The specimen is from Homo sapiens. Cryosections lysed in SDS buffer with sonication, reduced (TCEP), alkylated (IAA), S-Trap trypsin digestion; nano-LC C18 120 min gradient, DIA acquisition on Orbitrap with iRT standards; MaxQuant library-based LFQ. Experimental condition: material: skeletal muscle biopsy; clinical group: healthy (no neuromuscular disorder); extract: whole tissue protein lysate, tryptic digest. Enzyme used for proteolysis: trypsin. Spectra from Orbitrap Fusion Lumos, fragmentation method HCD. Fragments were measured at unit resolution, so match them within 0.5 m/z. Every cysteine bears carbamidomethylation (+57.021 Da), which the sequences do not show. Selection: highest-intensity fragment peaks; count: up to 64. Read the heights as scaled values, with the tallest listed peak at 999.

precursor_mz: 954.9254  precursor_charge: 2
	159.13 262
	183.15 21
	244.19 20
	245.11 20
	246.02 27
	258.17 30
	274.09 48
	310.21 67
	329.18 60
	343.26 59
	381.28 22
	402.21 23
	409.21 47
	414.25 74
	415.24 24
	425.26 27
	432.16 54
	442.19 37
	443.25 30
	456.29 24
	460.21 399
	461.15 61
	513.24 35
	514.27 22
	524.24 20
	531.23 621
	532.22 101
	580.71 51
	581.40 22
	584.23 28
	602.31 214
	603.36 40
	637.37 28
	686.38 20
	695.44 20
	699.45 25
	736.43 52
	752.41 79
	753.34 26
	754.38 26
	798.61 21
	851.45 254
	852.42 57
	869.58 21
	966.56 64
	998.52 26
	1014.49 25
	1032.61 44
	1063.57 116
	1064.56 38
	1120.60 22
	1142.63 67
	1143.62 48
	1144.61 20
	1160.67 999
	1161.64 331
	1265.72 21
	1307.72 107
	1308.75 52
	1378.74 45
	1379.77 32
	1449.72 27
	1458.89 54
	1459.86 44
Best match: (fo)-NMWAAFPPDVGGNVDYK 90%
Modified residues: formylation on the N-terminus | Elemental formula: C87H121N21O26S | Bond coverage: 13 of 16 | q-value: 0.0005 | Taxon: Homo sapiens | Measured neutral mass: 1907.836 Da
Assigned peaks: y2 310.21, y3 425.26, y4 524.24, y6 695.44, y7 752.41, y8 851.45, y9 966.56, y10 1063.57, y11 1160.67, y12 1307.72, y13 1378.74, y14 1449.72, b2 274.09, b3 460.21, b4 531.23, b5 602.31, y11-H2O 1142.63, b3-H2O 442.19, b4-H2O 513.24, b5-H2O 584.23, a3 432.16, immonium W 159.13, b3 13C 461.15, b4 13C 532.22, b5 13C 603.36, y7 13C 753.34, y8 13C 852.42, y10 13C 1064.56, y11 13C 1161.64, y12 13C 1308.75, y13 13C 1379.77